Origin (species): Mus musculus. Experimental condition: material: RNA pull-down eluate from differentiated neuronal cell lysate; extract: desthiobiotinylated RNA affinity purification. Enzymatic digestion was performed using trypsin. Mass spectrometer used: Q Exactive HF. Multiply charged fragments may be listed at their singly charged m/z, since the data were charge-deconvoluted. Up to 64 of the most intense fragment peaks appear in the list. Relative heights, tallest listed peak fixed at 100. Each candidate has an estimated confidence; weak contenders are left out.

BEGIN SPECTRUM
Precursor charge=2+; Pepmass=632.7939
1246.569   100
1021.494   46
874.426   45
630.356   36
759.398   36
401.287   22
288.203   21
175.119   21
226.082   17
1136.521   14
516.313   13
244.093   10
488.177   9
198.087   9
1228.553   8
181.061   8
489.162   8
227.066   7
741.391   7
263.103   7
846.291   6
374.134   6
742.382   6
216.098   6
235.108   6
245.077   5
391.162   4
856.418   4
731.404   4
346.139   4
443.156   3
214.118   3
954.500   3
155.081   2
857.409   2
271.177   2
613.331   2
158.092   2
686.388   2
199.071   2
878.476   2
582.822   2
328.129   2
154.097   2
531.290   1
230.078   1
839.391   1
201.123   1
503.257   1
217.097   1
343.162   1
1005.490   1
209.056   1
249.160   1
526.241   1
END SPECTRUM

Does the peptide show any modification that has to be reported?
No, none to report.

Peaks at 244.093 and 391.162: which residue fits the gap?
Difference 147.069, in line with phenylalanine (F) (residue mass 147.068).

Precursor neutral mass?
The m/z less the proton mass (1.00728), all multiplied by 2, is 1263.573 Da.

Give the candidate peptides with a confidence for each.
QDFDENDILR
Chance of being right: 99%
Alternatives: none

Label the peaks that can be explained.
158.092 [y1-NH3] | 175.119 [y1] | 216.098 [a2] | 226.082 [b2-H2O] | 227.066 [b2-NH3] | 230.078 [internal ND] | 235.108 [internal DF-CO] | 244.093 [b2] | 245.077 [internal DE] | 263.103 [internal DF] | 271.177 [y2-NH3] | 288.203 [y2] | 343.162 [internal NDI] | 374.134 [b3-NH3] | 391.162 [b3] | 401.287 [y3] | 488.177 [b4-H2O] | 489.162 [b4-NH3] | 516.313 [y4] | 613.331 [y5-NH3] | 630.356 [y5] | 741.391 [y6-H2O] | 759.398 [y6] | 846.291 [b7-H2O] | 856.418 [y7-H2O] | 874.426 [y7] | 1021.494 [y8] | 1136.521 [y9]

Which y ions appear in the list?
y1, y2, y3, y4, y5, y6, y7, y8 and y9.

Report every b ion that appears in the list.
b2 and b3.

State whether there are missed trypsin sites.
No missed sites.

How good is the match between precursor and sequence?
Error in ppm: +0.1 (calculated m/z 632.7938).